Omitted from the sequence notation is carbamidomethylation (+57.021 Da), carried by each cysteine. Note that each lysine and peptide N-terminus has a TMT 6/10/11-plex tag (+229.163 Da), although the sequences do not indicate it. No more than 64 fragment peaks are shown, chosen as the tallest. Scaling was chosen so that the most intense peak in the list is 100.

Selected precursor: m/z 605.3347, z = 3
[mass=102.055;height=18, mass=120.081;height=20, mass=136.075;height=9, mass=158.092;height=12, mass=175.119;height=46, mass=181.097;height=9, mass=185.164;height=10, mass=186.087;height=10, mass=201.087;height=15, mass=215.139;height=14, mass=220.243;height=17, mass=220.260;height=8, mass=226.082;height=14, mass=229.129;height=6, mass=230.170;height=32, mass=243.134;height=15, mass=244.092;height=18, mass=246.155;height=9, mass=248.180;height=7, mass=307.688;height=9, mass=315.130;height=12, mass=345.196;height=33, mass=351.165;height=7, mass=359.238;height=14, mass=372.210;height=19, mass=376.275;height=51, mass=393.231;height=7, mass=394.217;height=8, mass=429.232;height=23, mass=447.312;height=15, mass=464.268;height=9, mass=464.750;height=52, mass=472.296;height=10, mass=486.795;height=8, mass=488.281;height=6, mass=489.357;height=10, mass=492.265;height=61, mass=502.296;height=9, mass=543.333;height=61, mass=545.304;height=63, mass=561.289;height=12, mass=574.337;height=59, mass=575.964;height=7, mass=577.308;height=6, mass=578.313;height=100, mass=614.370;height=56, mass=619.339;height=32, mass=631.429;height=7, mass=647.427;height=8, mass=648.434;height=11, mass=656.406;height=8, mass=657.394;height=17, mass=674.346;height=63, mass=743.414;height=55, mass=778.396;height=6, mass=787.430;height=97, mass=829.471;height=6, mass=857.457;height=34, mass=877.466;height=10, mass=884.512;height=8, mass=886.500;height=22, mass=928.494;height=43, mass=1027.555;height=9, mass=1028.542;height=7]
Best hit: ELAAENAVLEGEIAR (secure)
Modified residues: only the fixed ones; Calculated mass: 1812.9784 Da; Error: +2.1 ppm; Cleavages seen: 13 of 14; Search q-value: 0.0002; Residues whose order the peaks leave open: E1-L2
Assigned peaks:
* 787.430 = y7
* 545.304 = y5
* 674.346 = y6
* 543.333 = b3
* 614.370 = b4
* 743.414 = b5
* 175.119 = y1
* 928.494 = b7
* 857.457 = b6
* 230.170 = whole tag
* 886.500 = y8
* 244.092 = internal-EN
* 102.055 = immonium E
* 243.134 = internal-LE
* 201.087 = internal-AE
* 359.238 = y3
* 226.082 = internal-EN-H2O
* 215.139 = internal-LE-CO
* 315.130 = internal-AEN
* 158.092 = y1-NH3
* 472.296 = b2
* 186.087 = internal-NA
* 1027.555 = b8
* 246.155 = y2
* 394.217 = y7 2+
* 488.281 = y4
* 229.129 = y2-NH3

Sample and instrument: This sample is of Oceanidesulfovibrio marinus origin. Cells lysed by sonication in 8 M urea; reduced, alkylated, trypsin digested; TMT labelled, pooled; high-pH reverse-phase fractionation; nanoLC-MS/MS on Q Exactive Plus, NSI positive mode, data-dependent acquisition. Digestion protease: trypsin. Instrument used: Q Exactive Plus. Fragmentation used: HCD.